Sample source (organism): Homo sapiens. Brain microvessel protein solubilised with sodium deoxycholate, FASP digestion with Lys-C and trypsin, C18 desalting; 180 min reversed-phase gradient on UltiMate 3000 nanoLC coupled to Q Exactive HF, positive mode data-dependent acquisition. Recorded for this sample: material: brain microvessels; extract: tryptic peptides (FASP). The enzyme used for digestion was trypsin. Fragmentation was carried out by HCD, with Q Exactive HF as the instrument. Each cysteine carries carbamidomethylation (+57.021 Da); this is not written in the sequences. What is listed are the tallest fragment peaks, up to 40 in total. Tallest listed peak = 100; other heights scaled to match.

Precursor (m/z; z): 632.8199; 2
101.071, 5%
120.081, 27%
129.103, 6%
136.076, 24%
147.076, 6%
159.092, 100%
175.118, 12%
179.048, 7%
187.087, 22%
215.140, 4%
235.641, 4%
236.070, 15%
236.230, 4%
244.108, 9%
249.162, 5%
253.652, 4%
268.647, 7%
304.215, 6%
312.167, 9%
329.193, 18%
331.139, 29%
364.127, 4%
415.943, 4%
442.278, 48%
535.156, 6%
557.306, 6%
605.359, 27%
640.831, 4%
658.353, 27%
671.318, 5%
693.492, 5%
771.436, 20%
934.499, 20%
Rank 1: SGWYLTDLPGR - very high
Molecular formula: C58H85N15O17; Matched intensity: 65%; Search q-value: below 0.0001; Protein: Laminin subunit alpha-2 (LAMA2, P24043); Residues: 541-551; Protein's organism: Homo sapiens; Precursor neutral mass: 1263.625 Da; Cleavage: one end was not made by the enzyme; Stretches of unproven order: S1-W3, P9-G10
Annotation: Imm-W (159.092), y4 (442.278), b3 (331.139), y6 (658.353), Imm-Y (136.076), y8 (934.499), y7 (771.436), y3 (329.193), y1 (175.118), int. GW (244.108), y3-NH3 (312.167), y5 (557.306), int. LT (215.140)